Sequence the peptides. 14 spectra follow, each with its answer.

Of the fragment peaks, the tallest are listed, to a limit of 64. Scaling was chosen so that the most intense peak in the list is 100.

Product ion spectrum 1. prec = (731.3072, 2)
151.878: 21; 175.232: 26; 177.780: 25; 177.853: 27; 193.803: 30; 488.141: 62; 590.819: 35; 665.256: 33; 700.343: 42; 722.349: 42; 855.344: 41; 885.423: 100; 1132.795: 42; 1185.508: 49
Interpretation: EM(+15.99)NDAGQFYTNR (90%)
Peak identities: 700.343 is y5 | 885.423 is y7 | 1185.508 is y10 | 488.141 is b4-H2O

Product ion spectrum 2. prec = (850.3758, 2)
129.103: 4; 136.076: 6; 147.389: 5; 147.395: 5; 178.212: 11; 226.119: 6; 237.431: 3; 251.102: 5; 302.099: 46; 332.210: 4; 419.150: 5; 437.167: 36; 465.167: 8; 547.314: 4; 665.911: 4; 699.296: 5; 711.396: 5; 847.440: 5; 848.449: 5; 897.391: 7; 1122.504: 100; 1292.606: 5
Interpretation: ADDYIPQTNEEYNK (90%)
Peak identities: 897.391 is y7 | 1122.504 is y9 | 302.099 is b3 | 465.167 is b4 | 129.103 is y1-H2O | 437.167 is a4 | 226.119 is int PQ | 699.296 is int PQTNEE | 136.076 is imm. Y

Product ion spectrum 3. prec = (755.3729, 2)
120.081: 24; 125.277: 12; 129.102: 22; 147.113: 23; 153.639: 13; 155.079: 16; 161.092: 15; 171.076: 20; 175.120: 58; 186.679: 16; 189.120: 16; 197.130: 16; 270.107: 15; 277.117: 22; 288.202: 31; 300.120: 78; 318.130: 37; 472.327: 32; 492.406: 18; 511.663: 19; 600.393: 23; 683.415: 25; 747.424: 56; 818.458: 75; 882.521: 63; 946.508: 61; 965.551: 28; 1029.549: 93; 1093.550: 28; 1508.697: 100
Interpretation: STEVM(+15.99)QAM(+15.99)QALIR (98%)
Peak identities: 175.120 is y1 | 288.202 is y2 | 472.327 is y4 | 600.393 is y5 | 747.424 is y6 | 818.458 is y7 | 946.508 is y8 | 1093.550 is y9 | 318.130 is b3 | 882.521 is y8-CH4SO | 1029.549 is y9-CH4SO | 171.076 is b2-H2O | 300.120 is b3-H2O | 161.092 is a2

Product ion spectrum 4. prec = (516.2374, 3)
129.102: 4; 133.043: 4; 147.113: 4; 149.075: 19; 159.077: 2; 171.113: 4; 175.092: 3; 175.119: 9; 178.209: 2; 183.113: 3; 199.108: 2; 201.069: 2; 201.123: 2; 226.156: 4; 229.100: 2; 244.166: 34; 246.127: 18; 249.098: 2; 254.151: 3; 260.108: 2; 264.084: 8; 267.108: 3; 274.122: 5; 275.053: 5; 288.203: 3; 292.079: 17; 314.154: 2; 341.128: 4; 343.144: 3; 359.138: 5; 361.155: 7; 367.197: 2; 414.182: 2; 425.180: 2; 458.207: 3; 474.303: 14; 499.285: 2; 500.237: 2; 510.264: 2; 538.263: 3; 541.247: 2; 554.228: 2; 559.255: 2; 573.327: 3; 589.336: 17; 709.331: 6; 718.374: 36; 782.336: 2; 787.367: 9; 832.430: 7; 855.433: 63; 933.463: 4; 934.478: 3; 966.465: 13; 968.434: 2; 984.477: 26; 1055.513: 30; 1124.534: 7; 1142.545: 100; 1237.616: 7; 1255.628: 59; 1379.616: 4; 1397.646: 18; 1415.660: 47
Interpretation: MC(+57.02)LSAEHEDSVLR (99%)
Peak identities: 175.119 is y1 | 288.203 is y2 | 474.303 is y4 | 589.336 is y5 | 718.374 is y6 | 855.433 is y7 | 984.477 is y8 | 1055.513 is y9 | 1142.545 is y10 | 1255.628 is y11 | 1415.660 is y12 | 292.079 is b2 | 966.465 is y8-H2O | 1124.534 is y10-H2O | 1237.616 is y11-H2O | 1397.646 is y12-H2O | 264.084 is a2 | 159.077 is int SA | 183.113 is int LS-H2O | 201.123 is int LS | 246.127 is int C(+57.02)L-CO | 249.098 is int EH-H2O | 267.108 is int EH | 274.122 is int C(+57.02)L | 343.144 is int C(+57.02)LS-H2O | 361.155 is int C(+57.02)LS | 425.180 is int SAEH | 133.043 is imm. C(cam)

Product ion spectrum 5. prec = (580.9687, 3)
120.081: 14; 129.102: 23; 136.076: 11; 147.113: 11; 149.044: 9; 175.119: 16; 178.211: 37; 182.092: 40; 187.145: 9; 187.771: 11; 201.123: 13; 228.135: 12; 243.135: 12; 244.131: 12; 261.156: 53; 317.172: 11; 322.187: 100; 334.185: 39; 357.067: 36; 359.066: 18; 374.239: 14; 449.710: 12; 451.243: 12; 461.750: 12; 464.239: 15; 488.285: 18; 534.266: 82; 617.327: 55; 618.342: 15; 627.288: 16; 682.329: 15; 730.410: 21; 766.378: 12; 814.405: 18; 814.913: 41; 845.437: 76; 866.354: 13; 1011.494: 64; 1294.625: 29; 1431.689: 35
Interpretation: IPVHFNSTDIENLNK (99%)
Peak identities: 147.113 is y1 | 261.156 is y2 | 374.239 is y3 | 488.285 is y4 | 617.327 is y5 | 730.410 is y6 | 845.437 is y7 | 1294.625 is y11 | 1431.689 is y12 | 814.405 is y14^2 | 1011.494 is b9 | 129.102 is y1-H2O | 244.131 is y2-NH3 | 334.185 is int PVH | 682.329 is int PVHFNS | 120.081 is imm. F

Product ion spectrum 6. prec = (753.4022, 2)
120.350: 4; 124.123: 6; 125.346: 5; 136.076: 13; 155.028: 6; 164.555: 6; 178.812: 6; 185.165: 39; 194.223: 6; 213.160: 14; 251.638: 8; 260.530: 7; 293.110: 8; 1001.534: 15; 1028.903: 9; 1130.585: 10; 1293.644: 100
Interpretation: IVYENDENILRK (90%)
Peak identities: 1001.534 is y8 | 1130.585 is y9 | 1293.644 is y10 | 213.160 is b2 | 185.165 is a2 | 136.076 is imm. Y

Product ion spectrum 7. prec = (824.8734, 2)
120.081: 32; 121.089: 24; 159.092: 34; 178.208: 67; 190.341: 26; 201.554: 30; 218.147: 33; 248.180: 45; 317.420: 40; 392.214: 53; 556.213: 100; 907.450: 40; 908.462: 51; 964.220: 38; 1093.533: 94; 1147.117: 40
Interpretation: (-17.03)-QSGNWWDTWISSAK (90%)
Peak identities: 218.147 is y2 | 392.214 is y4 | 907.450 is y8 | 1093.533 is y9 | 556.213 is b5 | 159.092 is imm. W

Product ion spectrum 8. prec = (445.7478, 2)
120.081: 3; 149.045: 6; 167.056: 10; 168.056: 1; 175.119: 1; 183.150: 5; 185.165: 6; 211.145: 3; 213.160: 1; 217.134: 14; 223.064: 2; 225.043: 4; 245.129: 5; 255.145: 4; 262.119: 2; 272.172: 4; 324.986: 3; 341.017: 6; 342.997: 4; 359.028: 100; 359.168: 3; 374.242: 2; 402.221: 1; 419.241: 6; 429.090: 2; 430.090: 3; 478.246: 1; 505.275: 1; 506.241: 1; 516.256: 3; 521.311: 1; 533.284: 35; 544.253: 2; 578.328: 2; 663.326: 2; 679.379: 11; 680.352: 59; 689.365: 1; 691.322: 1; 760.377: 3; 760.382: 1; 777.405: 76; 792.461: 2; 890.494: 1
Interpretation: LPFNFPR (99%)
Peak identities: 175.119 is y1 | 272.172 is y2 | 419.241 is y3 | 533.284 is y4 | 680.352 is y5 | 777.405 is y6 | 211.145 is b2 | 255.145 is y2-NH3 | 516.256 is y4-NH3 | 663.326 is y5-NH3 | 760.377 is y6-NH3 | 183.150 is a2 | 890.494 is precursor | 217.134 is int PF-CO | 245.129 is int PF | 262.119 is int FN | 506.241 is int PFNF | 120.081 is imm. F

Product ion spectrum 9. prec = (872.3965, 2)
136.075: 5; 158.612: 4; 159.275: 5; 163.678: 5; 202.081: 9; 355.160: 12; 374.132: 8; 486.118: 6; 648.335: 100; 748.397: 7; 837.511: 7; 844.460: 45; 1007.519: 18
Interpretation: SNGDYAEYPVPEQFK (90%)
Peak identities: 648.335 is y5 | 844.460 is y7 | 1007.519 is y8 | 202.081 is b2 | 374.132 is b4 | 355.160 is int PEQ | 136.075 is imm. Y

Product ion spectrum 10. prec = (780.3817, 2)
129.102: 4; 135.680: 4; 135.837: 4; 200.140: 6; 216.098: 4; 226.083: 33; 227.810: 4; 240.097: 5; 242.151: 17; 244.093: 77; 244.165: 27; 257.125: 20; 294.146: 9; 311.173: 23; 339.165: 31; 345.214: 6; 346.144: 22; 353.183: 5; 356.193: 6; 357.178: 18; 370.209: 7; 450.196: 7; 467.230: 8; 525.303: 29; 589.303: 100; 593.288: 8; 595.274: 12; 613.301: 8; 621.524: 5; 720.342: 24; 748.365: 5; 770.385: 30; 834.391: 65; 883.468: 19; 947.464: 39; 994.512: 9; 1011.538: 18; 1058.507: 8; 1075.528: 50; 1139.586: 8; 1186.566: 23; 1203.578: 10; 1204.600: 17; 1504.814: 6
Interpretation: ENIQQINMPM(+15.99)TPK (99%)
Peak identities: 244.165 is y2 | 345.214 is y3 | 589.303 is y5 | 720.342 is y6 | 834.391 is y7 | 947.464 is y8 | 1075.528 is y9 | 1203.578 is y10 | 244.093 is b2 | 357.178 is b3 | 613.301 is b5 | 129.102 is y1-H2O | 525.303 is y5-CH4SO | 770.385 is y7-CH4SO | 883.468 is y8-CH4SO | 1058.507 is y9-NH3 | 1139.586 is y10-CH4SO | 1186.566 is y10-NH3 | 593.288 is y10-H2O^2 | 226.083 is b2-H2O | 339.165 is b3-H2O | 467.230 is b4-H2O | 216.098 is a2 | 242.151 is int IQ | 257.125 is int QQ | 346.144 is int PM(+15.99)T | 356.193 is int NIQ | 370.209 is int IQQ

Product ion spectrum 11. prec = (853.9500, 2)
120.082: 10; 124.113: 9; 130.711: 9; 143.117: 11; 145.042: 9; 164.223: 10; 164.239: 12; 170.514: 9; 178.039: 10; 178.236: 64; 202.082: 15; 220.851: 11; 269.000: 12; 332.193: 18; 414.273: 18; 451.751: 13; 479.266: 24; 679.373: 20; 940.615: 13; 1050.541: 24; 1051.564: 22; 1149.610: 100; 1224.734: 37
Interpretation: GLNSSVVEEISLFGQK (90%)
Peak identities: 332.193 is y3 | 479.266 is y4 | 679.373 is y6 | 1050.541 is y9 | 1149.610 is y10 | 143.117 is a2 | 202.082 is int NS | 120.082 is imm. F

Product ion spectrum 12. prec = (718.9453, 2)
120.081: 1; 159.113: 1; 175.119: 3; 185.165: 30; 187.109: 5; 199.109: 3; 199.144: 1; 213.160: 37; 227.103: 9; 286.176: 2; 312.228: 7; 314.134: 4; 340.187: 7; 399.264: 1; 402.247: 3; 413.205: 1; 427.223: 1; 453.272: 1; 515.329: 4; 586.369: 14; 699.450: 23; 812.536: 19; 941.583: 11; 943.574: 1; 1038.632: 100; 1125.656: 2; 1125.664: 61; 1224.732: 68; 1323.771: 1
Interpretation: IVVSPEIIALLNR (99%)
Peak identities: 175.119 is y1 | 402.247 is y3 | 515.329 is y4 | 586.369 is y5 | 699.450 is y6 | 812.536 is y7 | 941.583 is y8 | 1038.632 is y9 | 1125.664 is y10 | 1224.732 is y11 | 213.160 is b2 | 312.228 is b3 | 399.264 is b4 | 185.165 is a2 | 159.113 is int VS-CO | 187.109 is int VS | 199.109 is int PE-CO | 199.144 is int VV | 227.103 is int PE | 286.176 is int VVS | 314.134 is int SPE | 340.187 is int PEI | 413.205 is int VSPE | 453.272 is int PEII

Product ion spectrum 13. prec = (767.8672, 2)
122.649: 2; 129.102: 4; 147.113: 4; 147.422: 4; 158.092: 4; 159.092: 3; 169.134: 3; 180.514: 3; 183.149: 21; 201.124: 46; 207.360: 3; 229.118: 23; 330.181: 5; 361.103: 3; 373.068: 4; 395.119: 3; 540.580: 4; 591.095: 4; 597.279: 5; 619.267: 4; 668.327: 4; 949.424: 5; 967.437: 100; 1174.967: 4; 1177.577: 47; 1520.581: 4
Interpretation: DIEPLPSDATFSDK (90%)
Peak identities: 147.113 is y1 | 597.279 is y5 | 668.327 is y6 | 967.437 is y9 | 1177.577 is y11 | 229.118 is b2 | 129.102 is y1-H2O | 949.424 is y9-H2O | 201.124 is a2

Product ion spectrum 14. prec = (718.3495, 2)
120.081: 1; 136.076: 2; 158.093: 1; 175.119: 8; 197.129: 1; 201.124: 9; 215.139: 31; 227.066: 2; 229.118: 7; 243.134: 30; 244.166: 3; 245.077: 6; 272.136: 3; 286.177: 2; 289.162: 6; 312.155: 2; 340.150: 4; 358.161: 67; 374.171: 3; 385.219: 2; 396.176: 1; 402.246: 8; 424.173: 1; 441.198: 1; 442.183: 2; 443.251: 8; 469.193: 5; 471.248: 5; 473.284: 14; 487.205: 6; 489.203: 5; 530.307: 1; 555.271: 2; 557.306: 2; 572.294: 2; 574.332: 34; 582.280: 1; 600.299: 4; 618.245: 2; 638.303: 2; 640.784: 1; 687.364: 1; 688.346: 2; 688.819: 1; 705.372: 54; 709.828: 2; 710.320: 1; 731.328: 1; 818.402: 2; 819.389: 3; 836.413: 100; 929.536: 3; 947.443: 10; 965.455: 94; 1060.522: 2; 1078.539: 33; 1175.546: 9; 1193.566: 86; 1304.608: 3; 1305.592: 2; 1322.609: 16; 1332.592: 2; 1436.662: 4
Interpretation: LEDLEMMTALNR (99%)
Peak identities: 175.119 is y1 | 289.162 is y2 | 402.246 is y3 | 473.284 is y4 | 574.332 is y5 | 705.372 is y6 | 836.413 is y7 | 965.455 is y8 | 1078.539 is y9 | 1193.566 is y10 | 1322.609 is y11 | 243.134 is b2 | 358.161 is b3 | 471.248 is b4 | 731.328 is b6 | 158.093 is y1-NH3 | 272.136 is y2-NH3 | 385.219 is y3-NH3 | 557.306 is y5-NH3 | 687.364 is y6-H2O | 688.346 is y6-NH3 | 818.402 is y7-H2O | 819.389 is y7-NH3 | 947.443 is y8-H2O | 1060.522 is y9-H2O | 1175.546 is y10-H2O | 1304.608 is y11-H2O | 1305.592 is y11-NH3 | 340.150 is b3-H2O | 582.280 is b5-H2O | 215.139 is a2 | 443.251 is a4 | 201.124 is int DL-CO | 227.066 is int ED-H2O | 229.118 is int DL | 245.077 is int ED | 286.177 is int TAL | 487.205 is int EDLE | 489.203 is int DLEM

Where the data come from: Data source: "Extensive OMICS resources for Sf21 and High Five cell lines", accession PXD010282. The study covers Spodoptera frugiperda and Trichoplusia ni. The sample was digested using trypsin. Processing: isotope clusters collapsed and converted to charge 1; other peaks left as measured.